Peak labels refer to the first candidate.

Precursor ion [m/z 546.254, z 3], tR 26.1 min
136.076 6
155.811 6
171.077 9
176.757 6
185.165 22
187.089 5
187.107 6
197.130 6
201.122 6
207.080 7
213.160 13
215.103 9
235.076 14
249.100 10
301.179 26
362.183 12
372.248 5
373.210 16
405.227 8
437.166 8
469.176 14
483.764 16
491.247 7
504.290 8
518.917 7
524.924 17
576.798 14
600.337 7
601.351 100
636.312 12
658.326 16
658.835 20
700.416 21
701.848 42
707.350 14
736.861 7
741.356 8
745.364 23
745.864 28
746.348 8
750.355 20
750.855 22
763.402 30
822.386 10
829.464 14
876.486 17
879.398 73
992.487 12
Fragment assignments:
mz,ion
405.227,y3
504.290,y4
601.351,y5
301.179,y5++
700.416,y6
829.464,y7
483.764,y8++
576.798,y10++
658.326,y11++
701.848,y12++
745.364,y13++
235.076,b2
469.176,b8++
171.077,b2-CH4SO
207.080,a2
524.924,precursor-CH4SO+++
197.130,internal-VP
437.166,internal-SYAD
136.076,Y immonium
745.864,y13++ 13C
Ranking:
#1 M[Oxidation]SSYADHEVPVMVR	very high
Modifications: oxidation on M1
Intensity explained: 50%
Bonds covered: 10 of 13
From protein: L-lysine--8-amino-7-oxononanoate transaminase (bioK1, A0A0D8FYE0)
Species: Ferrimicrobium acidiphilum
Order not fixed by the main ion series: A5-D6, M12-R14
Likely co-fragmented peptide: VLGDAGGEFAR/2 at m/z 546.28, with b2 213.160, y6 636.312, y7 707.350, y9 879.398, y10 992.487

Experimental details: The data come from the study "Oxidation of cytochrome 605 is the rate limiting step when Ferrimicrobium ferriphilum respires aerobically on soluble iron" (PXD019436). organism=Ferrimicrobium acidiphilum DSM 19497. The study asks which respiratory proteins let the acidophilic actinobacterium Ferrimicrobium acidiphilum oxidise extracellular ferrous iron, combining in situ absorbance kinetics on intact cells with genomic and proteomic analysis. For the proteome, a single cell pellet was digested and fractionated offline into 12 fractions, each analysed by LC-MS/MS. Proteins were subjected to digestion with trypsin. Mass spectrometer Orbitrap Fusion, fragmentation HCD.